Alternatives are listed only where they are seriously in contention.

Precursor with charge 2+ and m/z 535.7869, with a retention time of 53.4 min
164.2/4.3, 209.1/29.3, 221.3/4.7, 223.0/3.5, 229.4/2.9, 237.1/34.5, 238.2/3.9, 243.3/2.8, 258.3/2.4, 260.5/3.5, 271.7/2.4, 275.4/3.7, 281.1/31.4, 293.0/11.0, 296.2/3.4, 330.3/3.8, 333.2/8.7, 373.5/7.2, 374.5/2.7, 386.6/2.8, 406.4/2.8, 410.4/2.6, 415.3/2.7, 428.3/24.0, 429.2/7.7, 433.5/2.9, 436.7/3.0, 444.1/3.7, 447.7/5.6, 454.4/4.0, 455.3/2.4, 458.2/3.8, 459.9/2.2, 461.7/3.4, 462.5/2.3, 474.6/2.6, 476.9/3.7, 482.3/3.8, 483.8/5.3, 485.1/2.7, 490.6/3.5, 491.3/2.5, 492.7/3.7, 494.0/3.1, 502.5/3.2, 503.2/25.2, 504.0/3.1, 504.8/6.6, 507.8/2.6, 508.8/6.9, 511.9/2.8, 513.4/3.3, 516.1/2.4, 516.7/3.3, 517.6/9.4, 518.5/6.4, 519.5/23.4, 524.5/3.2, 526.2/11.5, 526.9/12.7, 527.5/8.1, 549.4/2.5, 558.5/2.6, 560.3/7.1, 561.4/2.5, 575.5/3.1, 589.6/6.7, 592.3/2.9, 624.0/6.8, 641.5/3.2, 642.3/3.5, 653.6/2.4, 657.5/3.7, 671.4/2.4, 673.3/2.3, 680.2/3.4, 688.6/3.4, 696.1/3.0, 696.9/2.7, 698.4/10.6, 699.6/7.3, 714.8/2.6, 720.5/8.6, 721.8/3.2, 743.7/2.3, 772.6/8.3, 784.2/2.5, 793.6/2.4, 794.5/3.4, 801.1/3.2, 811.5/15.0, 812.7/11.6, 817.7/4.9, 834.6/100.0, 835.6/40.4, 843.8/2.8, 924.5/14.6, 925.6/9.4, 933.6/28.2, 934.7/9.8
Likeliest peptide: HVNMSELIK 99%
Precursor mass error: +0.2 ppm
Explained intensity: 44%
Backbone bonds with an ion: 7 of 8
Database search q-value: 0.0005
Peptide ends: one end was not made by the enzyme
Residues the ladder does not order: S5-E6
Peaks accounted for: 373.5 is y3 | 720.5 is y6 | 834.6 is y7 | 933.6 is y8 | 237.1 is b2 | 482.3 is b4 | 698.4 is b6 | 811.5 is b7 | 924.5 is b8 | 333.2 is b3-H2O | 794.5 is b7-NH3 | 209.1 is a2 | 526.9 is parent-H2O++ | 835.6 is y7 isotope | 925.6 is b8 isotope | 934.7 is y8 isotope

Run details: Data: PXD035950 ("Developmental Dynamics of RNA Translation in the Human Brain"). Taxon: Homo sapiens. The protein sample was treated with trypsin for digestion. Fragmentation by CID; spectra measured on LTQ Orbitrap Velos. Fragment tolerance: 0.5 m/z.